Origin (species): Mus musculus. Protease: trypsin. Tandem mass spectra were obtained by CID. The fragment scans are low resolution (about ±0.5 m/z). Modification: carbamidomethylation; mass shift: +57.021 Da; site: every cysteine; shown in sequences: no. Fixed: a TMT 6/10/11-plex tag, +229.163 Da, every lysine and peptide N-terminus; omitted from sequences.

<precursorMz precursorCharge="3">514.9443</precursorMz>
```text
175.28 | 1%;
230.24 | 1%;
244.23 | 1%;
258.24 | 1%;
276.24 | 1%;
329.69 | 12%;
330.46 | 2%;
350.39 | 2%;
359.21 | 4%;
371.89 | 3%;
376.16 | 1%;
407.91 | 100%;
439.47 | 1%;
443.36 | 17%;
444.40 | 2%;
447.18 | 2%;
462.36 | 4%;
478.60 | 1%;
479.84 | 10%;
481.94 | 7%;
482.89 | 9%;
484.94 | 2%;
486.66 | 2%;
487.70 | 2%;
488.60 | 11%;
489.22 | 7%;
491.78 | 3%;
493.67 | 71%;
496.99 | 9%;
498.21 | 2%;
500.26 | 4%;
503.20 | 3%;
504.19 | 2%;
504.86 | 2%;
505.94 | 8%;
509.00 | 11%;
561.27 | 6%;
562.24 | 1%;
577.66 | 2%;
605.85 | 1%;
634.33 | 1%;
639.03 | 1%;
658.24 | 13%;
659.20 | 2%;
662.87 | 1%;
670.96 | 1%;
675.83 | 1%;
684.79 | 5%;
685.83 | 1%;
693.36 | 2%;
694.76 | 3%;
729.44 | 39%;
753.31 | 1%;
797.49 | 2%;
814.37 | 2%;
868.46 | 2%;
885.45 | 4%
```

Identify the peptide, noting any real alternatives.
RELADAPGGGGGTR
Reliability: confident
Alternatives: n/a

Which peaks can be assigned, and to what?
b5^2 = 407.91, y9 = 729.44, b6^2 = 443.36, y8 = 658.24, y8^2 = 329.69, parent-18^3 = 509.00, b7-18^2 = 482.89, y7 = 561.27, b13^2 = 684.79, b6 = 885.45, b7^2 = 491.78, b5 = 814.37, y8 13C = 659.20, y7 13C = 562.24